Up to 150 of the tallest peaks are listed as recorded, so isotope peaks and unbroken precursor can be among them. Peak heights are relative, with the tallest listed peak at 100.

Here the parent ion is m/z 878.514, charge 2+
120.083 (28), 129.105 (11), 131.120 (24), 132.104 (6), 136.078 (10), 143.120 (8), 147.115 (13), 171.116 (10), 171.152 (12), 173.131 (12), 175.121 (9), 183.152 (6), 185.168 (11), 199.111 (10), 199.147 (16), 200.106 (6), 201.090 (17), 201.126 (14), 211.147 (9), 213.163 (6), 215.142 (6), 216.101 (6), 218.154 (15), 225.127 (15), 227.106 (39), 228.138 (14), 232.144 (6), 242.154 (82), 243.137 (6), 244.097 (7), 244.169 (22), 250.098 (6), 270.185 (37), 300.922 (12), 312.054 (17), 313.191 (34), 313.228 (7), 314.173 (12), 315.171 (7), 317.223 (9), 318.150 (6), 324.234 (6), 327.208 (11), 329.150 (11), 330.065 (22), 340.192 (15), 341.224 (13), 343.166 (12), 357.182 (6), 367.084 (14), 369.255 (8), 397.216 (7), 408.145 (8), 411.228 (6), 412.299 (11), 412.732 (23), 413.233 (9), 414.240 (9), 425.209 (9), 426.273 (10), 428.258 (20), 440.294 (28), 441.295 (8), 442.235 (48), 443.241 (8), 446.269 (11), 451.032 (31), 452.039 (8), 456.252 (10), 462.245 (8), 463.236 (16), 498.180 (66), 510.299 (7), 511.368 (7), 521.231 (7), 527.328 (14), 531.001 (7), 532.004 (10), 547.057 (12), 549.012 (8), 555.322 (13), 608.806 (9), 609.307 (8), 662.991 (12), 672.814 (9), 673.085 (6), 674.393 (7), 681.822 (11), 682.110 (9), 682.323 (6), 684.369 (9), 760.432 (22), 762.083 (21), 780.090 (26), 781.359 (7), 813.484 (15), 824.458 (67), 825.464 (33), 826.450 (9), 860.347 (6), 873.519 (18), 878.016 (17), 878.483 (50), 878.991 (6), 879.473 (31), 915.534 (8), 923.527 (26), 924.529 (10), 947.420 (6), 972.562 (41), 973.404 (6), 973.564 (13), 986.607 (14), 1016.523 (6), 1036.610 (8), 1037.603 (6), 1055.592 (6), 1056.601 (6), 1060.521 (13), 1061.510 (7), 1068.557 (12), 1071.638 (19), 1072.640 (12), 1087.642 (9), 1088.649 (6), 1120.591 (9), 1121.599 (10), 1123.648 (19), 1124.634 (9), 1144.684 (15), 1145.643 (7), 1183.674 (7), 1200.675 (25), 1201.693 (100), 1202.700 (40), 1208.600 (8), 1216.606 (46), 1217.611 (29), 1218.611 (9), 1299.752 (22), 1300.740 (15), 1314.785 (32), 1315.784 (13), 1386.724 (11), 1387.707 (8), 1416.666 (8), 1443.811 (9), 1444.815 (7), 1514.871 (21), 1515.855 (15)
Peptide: LQAEIGGTLLSNIEVAK
Confidence: 99%
Modified residues: none | Monoisotopic mass: 1754.9778 Da | Intensity explained: 29% | Cleavages seen: 13 of 16 | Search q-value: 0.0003 | Protein match: Pyrroline-5-carboxylate reductase (proC, A0A1D2LJ51) | Protein positions: 44-60 | Protein's organism: Brochothrix thermosphacta | Neutral mass: 1755.013 Da
Fragment ions:
y1 +K: 147.115
y2 +A: 218.154
y3 +V: 317.223
y4 +E: 446.269
y7 +SNI: 760.432
y8 +L: 873.519
y9 +L: 986.607
y10 +T: 1087.642
y11 +G: 1144.684
y12 +G: 1201.693
y13 +I: 1314.785
y14 +E: 1443.811
y15 +A: 1514.871
b2 +LQ: 242.154
b3 +A: 313.191
b4 +E: 442.235
b5 +I: 555.322
y1-H2O: 129.105
y2-NH3: 201.126
y4-H2O: 428.258
y12-H2O: 1183.674
b2-NH3: 225.127
b4-NH3: 425.209
a4: 414.240
a5: 527.328
internal GGT: 216.101
internal IGG: 228.138
internal LSN: 315.171
internal QAE: 329.150
b4 M+1: 443.241
y10 M+1: 1088.649
y12 M+1: 1202.700
y13 M+1: 1315.784
y14 M+1: 1444.815
Another precursor seems to contribute: LGEGVVEVGGLAVIGTER, charge 2, m/z 877.99; its peaks: b2 171.116, y1 175.121, b4 357.182, b5 456.252, y6 674.393, b7 684.369, y9 915.534, y10 972.562, y11 1071.638, y12 1200.675, y13 1299.752

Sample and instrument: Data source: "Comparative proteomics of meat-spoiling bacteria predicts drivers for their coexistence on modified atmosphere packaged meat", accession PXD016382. Five meat-spoiling bacteria (Brochothrix thermosphacta and four lactic acid bacteria of the genera Carnobacterium and Leuconostoc) were grown in a meat simulation medium under constant aeration with air, 100% N2, 30% CO2/70% O2 or 30% CO2/70% N2. The study asks how oxygen and carbon dioxide reshape each species' proteome, using label-free quantitative proteomics of exponential-phase cells from triplicate cultures. Sample details: material: bacterial cells; medium: meat simulation medium; time: exponential growth phase. The protein sample was treated with trypsin for digestion. Spectra were acquired by HCD fragmentation; the instrument was Q Exactive HF-X.